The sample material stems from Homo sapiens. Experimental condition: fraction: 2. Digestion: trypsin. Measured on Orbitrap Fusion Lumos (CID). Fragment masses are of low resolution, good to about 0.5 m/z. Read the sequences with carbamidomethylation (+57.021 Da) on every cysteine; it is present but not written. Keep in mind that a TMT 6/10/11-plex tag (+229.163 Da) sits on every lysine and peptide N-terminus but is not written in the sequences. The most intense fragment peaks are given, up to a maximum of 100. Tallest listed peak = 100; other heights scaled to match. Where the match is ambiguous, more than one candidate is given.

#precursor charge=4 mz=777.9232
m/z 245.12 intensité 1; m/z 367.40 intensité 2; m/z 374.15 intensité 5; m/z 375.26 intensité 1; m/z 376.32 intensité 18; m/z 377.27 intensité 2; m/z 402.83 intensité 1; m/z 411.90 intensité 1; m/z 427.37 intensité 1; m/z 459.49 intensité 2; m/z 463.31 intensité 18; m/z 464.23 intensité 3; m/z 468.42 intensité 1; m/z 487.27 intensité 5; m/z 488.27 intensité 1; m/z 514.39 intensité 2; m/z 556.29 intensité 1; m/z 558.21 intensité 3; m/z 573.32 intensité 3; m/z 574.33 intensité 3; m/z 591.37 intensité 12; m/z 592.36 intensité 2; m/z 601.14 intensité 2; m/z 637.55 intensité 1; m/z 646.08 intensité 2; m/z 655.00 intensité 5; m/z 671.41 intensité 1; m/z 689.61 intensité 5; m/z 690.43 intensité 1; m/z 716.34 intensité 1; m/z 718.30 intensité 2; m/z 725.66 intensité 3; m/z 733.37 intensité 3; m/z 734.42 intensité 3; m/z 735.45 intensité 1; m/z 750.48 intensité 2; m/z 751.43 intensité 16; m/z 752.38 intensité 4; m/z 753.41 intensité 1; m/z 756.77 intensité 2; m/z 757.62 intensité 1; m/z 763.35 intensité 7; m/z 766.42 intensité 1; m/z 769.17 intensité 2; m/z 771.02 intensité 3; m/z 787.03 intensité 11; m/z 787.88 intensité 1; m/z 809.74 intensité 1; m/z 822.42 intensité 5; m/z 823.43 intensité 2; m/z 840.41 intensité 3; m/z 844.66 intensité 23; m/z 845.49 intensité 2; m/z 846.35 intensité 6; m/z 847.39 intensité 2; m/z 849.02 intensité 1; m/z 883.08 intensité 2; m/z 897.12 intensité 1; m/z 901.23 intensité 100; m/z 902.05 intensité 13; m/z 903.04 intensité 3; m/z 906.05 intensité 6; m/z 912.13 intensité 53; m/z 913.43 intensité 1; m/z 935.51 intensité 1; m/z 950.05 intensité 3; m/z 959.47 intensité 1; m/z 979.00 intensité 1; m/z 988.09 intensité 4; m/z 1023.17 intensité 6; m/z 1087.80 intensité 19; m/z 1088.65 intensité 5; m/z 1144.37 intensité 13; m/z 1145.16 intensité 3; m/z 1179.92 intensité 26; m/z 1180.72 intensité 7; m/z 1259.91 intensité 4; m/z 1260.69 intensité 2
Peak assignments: y1+ (376.32) | y1+ M+1 (377.27) | y2+ (463.31) | y2+ M+1 (464.23) | y3-H2O+ (573.32) | y3+ (591.37) | b3+ (592.36) | y9++ (655.00) | y4-H2O+ (733.37) | y4-NH3+ (734.42) | y4-NH3+ M+1 (735.45) | y4+ (751.43) | y4+ M+1 (752.38) | b9++ (771.02) | y5+ (822.42) | y5+ M+1 (823.43) | b10++ (844.66) | b11++ (901.23) | b19+++ (912.13) | b13++ (1023.17) | b14++ (1087.80) | b15++ (1144.37) | b16++ (1179.92)
Possible sequences: {"TNFIEADKYFLPFELACQSK": "99%"}
Chemical formula: C136[13C]12H225N28[15N]3O39S
Calculated mass: 3107.6610 Da
Matched intensity: 69%
Cleavages seen: 11 of 19
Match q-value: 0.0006
Measured neutral mass: 3107.664 Da
Order not fixed by the main ion series: T1-F3, I4-Y9, P12-F13